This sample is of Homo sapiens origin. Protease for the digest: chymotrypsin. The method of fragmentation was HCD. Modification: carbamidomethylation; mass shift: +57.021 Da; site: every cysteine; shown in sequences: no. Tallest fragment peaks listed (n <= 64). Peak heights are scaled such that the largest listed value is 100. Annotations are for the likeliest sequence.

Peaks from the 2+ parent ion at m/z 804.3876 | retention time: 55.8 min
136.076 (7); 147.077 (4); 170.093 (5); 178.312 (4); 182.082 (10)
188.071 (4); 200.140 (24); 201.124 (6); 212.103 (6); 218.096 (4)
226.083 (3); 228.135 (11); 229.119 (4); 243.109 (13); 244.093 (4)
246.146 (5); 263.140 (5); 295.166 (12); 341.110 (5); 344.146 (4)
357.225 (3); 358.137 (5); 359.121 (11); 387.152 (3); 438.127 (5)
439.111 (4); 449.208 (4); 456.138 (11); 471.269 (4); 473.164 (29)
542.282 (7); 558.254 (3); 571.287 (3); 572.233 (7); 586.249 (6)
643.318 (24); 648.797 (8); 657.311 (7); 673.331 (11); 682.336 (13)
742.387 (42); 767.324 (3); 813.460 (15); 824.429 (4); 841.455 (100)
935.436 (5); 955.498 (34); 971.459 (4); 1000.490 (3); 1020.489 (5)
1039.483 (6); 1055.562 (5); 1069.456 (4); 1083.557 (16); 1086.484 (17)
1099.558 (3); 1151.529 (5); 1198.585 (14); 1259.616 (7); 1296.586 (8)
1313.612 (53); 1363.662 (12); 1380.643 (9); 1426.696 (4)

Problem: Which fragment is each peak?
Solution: {"y1 +Y": 182.082, "y2 +L": 295.166, "y6": 767.324, "y12": 1380.643, "b2 +NI": 228.135, "b4 +SR": 471.269, "b6 +GD": 643.318, "b7 +V": 742.387, "b8 +V": 841.455, "b9 +N": 955.498, "b10 +Q": 1083.557, "b10++": 542.282, "b11 +D": 1198.585, "b12 +D": 1313.612, "b12++": 657.311, "b13 +L": 1426.696, "b8-NH3": 824.429, "b12-NH3": 1296.586, "b12-NH3++": 648.797, "a2": 200.140, "a8": 813.460, "a10": 1055.562, "internal IS": 201.124, "internal DL": 229.119, "internal NQ": 243.109, "internal QD": 244.093, "internal DDL": 344.146, "internal ISR": 357.225, "internal NQD": 358.137, "internal QDD": 359.121, "internal NQDD": 473.164, "immonium Y": 136.076}

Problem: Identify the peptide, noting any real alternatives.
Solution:
  NISRGDVVNQDDLY [0.99]

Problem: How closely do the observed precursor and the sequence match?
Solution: Taking 804.3866 as the calculated m/z, the error equals +1.2 ppm.

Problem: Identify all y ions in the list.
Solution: y1, y2, y6 and y12.

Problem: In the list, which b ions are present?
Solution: b2, b4, b6, b7, b8, b9, b10, b11, b12 and b13.

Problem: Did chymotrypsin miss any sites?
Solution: The enzyme failed to cut after L13, giving a count of 1.